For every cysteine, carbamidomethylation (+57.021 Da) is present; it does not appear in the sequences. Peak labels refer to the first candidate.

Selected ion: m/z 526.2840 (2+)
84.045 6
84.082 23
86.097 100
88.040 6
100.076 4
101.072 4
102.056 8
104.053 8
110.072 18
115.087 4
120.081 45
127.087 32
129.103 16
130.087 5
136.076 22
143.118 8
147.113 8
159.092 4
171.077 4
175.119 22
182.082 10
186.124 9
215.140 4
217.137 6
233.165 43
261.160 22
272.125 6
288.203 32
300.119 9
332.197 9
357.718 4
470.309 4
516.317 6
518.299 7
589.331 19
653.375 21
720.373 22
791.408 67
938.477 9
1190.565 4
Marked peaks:
| m/z | ion |
|---|---|
| 175.119 | y1 +R |
| 288.203 | y2 +L |
| 518.299 | y4 +TE |
| 589.331 | y5 +A |
| 720.373 | y6 +M |
| 791.408 | y7 +A |
| 938.477 | y8 +F |
| 261.160 | b2 +LF |
| 332.197 | b3 +A |
| 233.165 | a2 |
| 84.045 | E-H2O immonium |
| 86.097 | L/I immonium |
| 102.056 | E immonium |
| 104.053 | M immonium |
| 120.081 | F immonium |
Putative peptide: LFAMATELR 99%
Molecular formula: C47H78N12O13S; Calculated monoisotopic mass: 1050.5532 Da; Precursor mass error: +0.2 ppm; Intensity explained: 63%; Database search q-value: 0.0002; Measured neutral mass: 1050.553 Da; Order not fixed by the main ion series: T6-E7

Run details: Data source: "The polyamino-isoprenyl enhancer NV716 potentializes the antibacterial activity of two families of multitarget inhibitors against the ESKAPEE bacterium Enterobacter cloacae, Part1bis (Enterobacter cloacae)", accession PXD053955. Sample from Enterobacter cloacae. Recorded for this sample: strain: ATCC 23355; material: cell lysate; extract: streptavidin enrichment of click-labelled proteins. The protease used was trypsin. For these measurements the instrument was Q Exactive Plus. Charge deconvolution was applied to those fragments whose charge was readable.